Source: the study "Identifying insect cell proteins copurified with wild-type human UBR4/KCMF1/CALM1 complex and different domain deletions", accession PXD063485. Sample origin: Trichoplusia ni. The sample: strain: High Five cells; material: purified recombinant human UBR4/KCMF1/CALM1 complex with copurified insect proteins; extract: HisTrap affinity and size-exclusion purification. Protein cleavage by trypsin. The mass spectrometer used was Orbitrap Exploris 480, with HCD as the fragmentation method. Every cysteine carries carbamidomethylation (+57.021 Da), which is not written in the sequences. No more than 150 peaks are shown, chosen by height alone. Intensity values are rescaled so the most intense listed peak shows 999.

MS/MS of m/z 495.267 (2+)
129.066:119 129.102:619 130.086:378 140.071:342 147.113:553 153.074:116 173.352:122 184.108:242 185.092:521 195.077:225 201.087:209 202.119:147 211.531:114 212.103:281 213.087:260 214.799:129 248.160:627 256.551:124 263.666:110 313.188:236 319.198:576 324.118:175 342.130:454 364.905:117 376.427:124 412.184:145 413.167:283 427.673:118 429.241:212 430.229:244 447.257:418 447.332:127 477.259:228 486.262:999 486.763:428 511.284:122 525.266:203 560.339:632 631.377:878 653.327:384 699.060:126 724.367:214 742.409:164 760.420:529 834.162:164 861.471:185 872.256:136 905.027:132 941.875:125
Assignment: QTEALQATK
Confidence: 0.99
Not ruled out: -
Molecular formula: C41H72N12O16
Share of listed intensity explained: 71%
Organism: Trichoplusia ni
Precursor neutral mass: 988.519 Da
Stretches of unproven order: none
Fragment ions:
129.102  y1-18
130.086  y1-17
147.113  y1
201.087  int. EA
202.119  a2
212.103  b2-18
213.087  b2-17
248.160  y2
313.188  int. ALQ
319.198  y3
342.130  b3-17
412.184  b4-18
413.167  b4-17
430.229  y4-17
447.257  y4
486.262  precursor-18^2
486.763  precursor-18^2 isotope
525.266  b5-18
560.339  y5
631.377  y6
653.327  b6-18
724.367  b7-18
742.409  y7-18
760.420  y7
861.471  y8